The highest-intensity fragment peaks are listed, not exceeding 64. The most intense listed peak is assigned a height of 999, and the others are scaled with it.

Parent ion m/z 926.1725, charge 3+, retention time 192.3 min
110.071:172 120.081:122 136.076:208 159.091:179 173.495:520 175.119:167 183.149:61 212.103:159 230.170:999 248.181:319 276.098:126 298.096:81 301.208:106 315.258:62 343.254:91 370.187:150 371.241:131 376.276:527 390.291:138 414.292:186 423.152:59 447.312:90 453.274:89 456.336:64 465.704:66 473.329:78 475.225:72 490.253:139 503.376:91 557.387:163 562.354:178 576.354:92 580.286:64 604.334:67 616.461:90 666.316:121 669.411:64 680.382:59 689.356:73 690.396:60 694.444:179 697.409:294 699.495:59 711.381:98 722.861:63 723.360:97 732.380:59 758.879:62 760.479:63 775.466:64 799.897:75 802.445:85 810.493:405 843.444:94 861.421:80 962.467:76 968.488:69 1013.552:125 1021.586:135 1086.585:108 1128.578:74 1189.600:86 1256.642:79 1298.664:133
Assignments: 175.119 [y1+ +R]; 371.241 [y3+ +PV]; 680.382 [y6+ +TAH]; 843.444 [y7+ +Y]; 1013.552 [y9+ +GI]; 1128.578 [y10+ +D]; 1256.642 [y11+ +Q]; 301.208 [b1+ +(+229.16)-A]; 414.292 [b2+ +L]; 697.409 [b5+ +PGE]; 810.493 [b6+ +L]; 1021.586 [b9+ +PGG]; 669.411 [a5+]; 212.103 [internal PGG]; 110.071 [immonium H]; 136.076 [immonium Y]; 159.091 [immonium W]; 230.170 [whole tag]
Proposed sequence: (+229.16)-ALPGELPGGWVTIQDGIYTAHPVR
Confidence in the match: near certain
Calculated mass: 2775.4911 Da; Precursor error: +1.6 ppm; Explained intensity: 41%; Bond coverage: 12 of 23; Precursor neutral mass: 2775.496 Da

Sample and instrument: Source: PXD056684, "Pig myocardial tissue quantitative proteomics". This sample is of Sus scrofa domesticus origin. The sample: strain: Large White; material: myocardial tissue. The peptides result from digestion with trypsin. The fragmentation method was HCD, and the measurements were made on Orbitrap Fusion.